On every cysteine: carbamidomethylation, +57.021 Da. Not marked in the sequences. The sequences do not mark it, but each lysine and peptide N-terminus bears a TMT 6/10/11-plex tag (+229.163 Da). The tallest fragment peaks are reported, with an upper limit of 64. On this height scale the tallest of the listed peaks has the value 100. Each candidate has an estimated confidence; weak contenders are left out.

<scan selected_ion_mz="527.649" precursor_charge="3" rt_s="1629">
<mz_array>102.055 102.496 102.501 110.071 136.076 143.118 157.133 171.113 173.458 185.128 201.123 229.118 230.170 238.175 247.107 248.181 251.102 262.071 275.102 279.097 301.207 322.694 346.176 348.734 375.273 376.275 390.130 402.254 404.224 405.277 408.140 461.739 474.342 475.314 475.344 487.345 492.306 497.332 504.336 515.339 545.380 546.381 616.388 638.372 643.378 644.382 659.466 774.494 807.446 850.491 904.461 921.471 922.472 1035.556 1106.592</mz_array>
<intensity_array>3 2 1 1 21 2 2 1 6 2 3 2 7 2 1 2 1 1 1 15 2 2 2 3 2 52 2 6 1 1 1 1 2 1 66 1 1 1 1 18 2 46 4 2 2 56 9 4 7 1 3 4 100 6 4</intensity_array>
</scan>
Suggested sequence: ATLEYDLAVK (confidence 0.99)
Mods: only the fixed ones
Formula: C67[13C]8H123N13[15N]2O21
Calculated monoisotopic mass: 1579.9227 Da
Intensity explained: 91%
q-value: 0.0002
Protein: Tektin-3 (TEKT3, Q9BXF9)
Location: 453-462
Species: Homo sapiens
Neutral mass: 1579.925 Da
Residues the ladder does not order: none
Fragment ions: [(376.275, "y1"), (475.344, "y2"), (238.175, "y2^2"), (546.381, "y3"), (659.466, "y4"), (774.494, "y5"), (301.207, "b1"), (402.254, "b2"), (515.339, "b3"), (644.382, "b4"), (807.446, "b5"), (922.472, "b6"), (1035.556, "b7"), (1106.592, "b8"), (497.332, "b3-H2O"), (904.461, "b6-H2O"), (487.345, "a3"), (616.388, "a4"), (143.118, "internal AV-CO"), (157.133, "internal LA-CO"), (171.113, "internal AV"), (185.128, "internal LA"), (201.123, "internal DL-CO"), (229.118, "internal DL"), (251.102, "internal YD-CO"), (279.097, "internal YD"), (390.130, "internal EYD-H2O"), (408.140, "internal EYD"), (102.055, "immonium E"), (136.076, "immonium Y"), (230.170, "tag ion")]

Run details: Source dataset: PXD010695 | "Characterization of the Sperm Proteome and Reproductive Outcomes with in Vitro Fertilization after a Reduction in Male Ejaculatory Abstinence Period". The sample is from Homo sapiens. Experimental condition: material: sperm from semen; clinical group: normal. Digest: trypsin. Mass spectrometer Orbitrap Fusion, fragmentation HCD.